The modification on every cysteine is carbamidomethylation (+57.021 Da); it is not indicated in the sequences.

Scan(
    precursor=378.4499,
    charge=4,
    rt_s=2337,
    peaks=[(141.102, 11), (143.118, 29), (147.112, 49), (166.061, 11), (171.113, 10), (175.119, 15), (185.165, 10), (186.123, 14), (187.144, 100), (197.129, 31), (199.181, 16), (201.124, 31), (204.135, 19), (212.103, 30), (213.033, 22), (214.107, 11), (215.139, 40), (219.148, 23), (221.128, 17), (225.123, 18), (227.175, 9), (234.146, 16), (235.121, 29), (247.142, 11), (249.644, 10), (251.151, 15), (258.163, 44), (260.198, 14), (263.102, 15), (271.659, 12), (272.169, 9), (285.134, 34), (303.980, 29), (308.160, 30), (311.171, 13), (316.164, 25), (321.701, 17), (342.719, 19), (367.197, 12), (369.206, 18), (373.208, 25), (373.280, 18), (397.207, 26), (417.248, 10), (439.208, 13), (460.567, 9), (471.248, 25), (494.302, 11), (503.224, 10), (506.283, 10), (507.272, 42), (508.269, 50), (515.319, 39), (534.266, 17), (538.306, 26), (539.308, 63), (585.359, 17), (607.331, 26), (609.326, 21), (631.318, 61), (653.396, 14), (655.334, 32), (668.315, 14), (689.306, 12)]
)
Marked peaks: y1 147.112, y2 234.146, y3 397.207, y4 534.266, y5 631.318, y5^2+ 316.164, y8^2+ 471.248
Match: LFHTAPNVPHYSK
Certainty: high
PTMs: none; Formula: C71H103N19O18; Error: -1.6 ppm; Bonds covered: 6 of 12; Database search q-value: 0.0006; From protein: Methionine aminopeptidase 1 (METAP1, A6QLA4); Protein's organism: Bos taurus; Residues the ladder does not order: L1-A5, P6-V8

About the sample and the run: Sample organism: Bos taurus. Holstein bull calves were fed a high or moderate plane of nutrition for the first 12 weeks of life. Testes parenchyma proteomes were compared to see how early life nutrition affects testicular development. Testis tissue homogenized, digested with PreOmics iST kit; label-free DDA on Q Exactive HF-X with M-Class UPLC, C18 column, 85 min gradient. The sample: material: testes parenchyma. Digestion of the proteins employed trypsin. Tandem mass spectra were obtained by HCD.